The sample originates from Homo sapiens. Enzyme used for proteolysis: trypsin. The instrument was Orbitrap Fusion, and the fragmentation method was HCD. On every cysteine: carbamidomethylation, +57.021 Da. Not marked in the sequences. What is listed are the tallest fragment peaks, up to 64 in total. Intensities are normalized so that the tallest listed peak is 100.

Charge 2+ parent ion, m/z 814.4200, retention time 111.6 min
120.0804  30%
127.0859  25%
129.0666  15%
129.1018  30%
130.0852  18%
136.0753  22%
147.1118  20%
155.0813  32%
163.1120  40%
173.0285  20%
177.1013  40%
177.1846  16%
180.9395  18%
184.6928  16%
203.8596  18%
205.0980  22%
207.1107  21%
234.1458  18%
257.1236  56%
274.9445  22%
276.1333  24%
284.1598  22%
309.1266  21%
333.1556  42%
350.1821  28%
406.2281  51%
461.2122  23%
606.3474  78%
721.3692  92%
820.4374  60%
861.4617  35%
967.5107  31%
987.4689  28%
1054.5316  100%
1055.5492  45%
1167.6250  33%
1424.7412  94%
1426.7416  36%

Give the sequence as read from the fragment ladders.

A precursor at m/z 814.4200 with charge 2+ means a neutral mass of 1626.825 Da.

Take water plus a proton (19.018) as the start and read the y series from the C-terminus:
y1 147.1118: +128.0940 = K
y2 234.1458: +87.0340 = S
y4 406.2281: +172.0823 = tentatively A + T, order unknown
y6 606.3474: +200.1193 = tentatively L/I + S, or T + V, order unknown
y7 721.3692: +115.0218 = tentatively D
y8 820.4374: +99.0682 = V
y9 967.5107: +147.0733 = F
y10 1054.5316: +87.0209 = S
y11 1167.6250: +113.0934 = L/I
Whole peptide (MH+) minus the last y ion: 460.21 = a gap of unknown composition

For the b series, read from the N-terminus and start from a proton (1.007):
b2 205.0980: +204.0907 = tentatively F + G, order unknown
b3 333.1556: +128.0576 = Q
b4 461.2122: +128.0566 = Q

From these steps alone: (204.0907 Da)QQLSFV(115.0218 Da)(200.1193 Da)(172.0823 Da)SK. L stands for leucine or isoleucine, which have the same mass.

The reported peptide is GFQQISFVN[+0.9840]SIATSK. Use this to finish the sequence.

204.0907: GF, 204.090 by calculation
115.0218: N[+0.9840], 115.027 by calculation
200.1193: SI, 200.116 by calculation
172.0823: AT, 172.085 by calculation
The peptide's calculated mass is 1626.825 Da.

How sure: 0.99
Fragment assignments: 147.1118 -> y1 +K, 234.1458 -> y2 +S, 406.2281 -> y4 +AT, 606.3474 -> y6 +SI, 721.3692 -> y7 +N[+0.9840], 820.4374 -> y8 +V, 967.5107 -> y9 +F, 1054.5316 -> y10 +S, 1167.6250 -> y11 +I, 205.0980 -> b2 +GF, 333.1556 -> b3 +Q, 461.2122 -> b4 +Q, 129.1018 -> y1-H2O, 130.0852 -> y1-NH3, 177.1013 -> a2, 257.1236 -> internal QQ, 276.1333 -> internal FQ, 120.0804 -> Imm-F